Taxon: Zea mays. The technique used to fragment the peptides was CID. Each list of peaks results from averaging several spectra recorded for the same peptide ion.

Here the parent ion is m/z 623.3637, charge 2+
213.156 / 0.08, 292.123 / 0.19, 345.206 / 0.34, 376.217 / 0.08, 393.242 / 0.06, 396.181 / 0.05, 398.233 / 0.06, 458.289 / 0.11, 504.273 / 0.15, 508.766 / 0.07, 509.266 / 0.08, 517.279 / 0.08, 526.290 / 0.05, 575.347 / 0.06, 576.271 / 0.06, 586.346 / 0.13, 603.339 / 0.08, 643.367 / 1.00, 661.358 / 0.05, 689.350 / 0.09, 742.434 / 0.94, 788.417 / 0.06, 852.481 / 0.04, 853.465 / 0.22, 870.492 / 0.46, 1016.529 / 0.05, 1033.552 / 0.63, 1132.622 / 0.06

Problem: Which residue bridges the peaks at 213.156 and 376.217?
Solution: It works out to 163.061, which fits tyrosine (Y) (residue mass 163.063).

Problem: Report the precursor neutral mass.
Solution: That works out to 1244.713 Da: (m/z − 1.00728) × 2.

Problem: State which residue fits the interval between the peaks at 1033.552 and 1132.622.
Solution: For a gap of 99.070, the match is valine (V), with residue mass 99.068.

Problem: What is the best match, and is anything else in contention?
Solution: LVYQVGGALPTK
Conf.: confident, 99%
Alternatives: nothing close

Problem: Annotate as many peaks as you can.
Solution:
mz,ion
213.156,b2
292.123,YQ internal
345.206,y3
376.217,b3
458.289,y4
504.273,b4
508.766,y10-NH3^2
509.266,y10-NH3^2 13C
517.279,y10^2
575.347,a5
586.346,y6
603.339,b5
643.367,y7
742.434,y8
788.417,b8
852.481,y9-H2O
853.465,y9-NH3
870.492,y9
1016.529,y10-NH3
1033.552,y10
1132.622,y11

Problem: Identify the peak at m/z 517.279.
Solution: m/z 517.279: y10^2, the last 10 residues (YQVGGALPTK), charge 2+.